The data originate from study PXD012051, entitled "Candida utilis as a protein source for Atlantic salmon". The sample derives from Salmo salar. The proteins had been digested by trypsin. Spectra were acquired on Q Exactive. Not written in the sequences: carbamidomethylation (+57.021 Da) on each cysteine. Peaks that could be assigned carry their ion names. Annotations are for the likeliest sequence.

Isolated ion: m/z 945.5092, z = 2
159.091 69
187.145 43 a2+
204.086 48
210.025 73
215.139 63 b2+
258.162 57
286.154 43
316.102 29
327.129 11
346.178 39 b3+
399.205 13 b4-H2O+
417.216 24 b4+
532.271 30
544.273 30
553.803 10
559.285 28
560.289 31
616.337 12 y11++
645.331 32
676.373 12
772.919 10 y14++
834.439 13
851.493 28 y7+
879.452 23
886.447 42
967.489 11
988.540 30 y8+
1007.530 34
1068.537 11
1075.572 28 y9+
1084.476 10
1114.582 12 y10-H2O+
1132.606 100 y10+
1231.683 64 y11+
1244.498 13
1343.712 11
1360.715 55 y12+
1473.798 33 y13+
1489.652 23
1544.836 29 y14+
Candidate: TLMALEVGSHTLTFTLR (prob. 0.99)
Mods: none | Chemical formula: C84H140N22O25S | Precursor mass error: -2.2 ppm | Share of listed intensity explained: 45% | Bond coverage: 9 of 16 | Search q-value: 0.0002 | Protein match: Complement C5 isoform X1 (c5, A0A1S3PRG9) | Position in protein: 912-928 | Organism: Salmo salar | Precursor neutral mass: 1889.004 Da | Residues whose order the peaks leave open: T1-L2, T11-R17